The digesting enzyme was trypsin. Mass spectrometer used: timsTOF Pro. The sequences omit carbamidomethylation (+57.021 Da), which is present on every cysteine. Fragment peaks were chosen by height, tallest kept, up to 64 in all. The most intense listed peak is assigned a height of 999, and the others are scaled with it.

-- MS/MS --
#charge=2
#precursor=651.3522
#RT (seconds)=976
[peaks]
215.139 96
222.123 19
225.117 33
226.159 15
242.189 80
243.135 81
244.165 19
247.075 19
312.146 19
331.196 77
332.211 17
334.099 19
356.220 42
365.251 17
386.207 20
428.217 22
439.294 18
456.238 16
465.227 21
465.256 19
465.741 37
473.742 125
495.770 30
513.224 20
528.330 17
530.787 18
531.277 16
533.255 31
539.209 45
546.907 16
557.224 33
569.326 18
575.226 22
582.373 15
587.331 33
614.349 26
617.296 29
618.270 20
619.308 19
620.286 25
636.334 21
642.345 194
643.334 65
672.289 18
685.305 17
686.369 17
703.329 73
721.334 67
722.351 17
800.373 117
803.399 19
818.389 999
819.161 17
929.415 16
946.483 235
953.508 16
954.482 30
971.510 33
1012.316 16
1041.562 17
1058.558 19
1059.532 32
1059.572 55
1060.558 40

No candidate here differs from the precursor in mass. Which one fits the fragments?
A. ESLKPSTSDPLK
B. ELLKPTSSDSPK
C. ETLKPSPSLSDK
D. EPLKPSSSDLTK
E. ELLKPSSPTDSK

Answer: B
Matching the b and y ions to the spectrum gives 1 for A, 12 for B, 1 for C, 0 for D and 7 for E.

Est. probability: 99%
Peak labels: 244.165 = y2 | 331.196 = y3 | 533.255 = y5 | 620.286 = y6 | 721.334 = y7 | 818.389 = y8 | 946.483 = y9 | 473.742 = y9++ | 1059.572 = y10 | 243.135 = b2 | 356.220 = b3 | 971.510 = b9 | 428.217 = y4-H2O | 703.329 = y7-H2O | 800.373 = y8-H2O | 465.227 = y9-NH3++ | 1041.562 = y10-H2O | 954.482 = b9-NH3 | 215.139 = a2 | 642.345 = parent-H2O++ | 575.226 = internal PTSSDS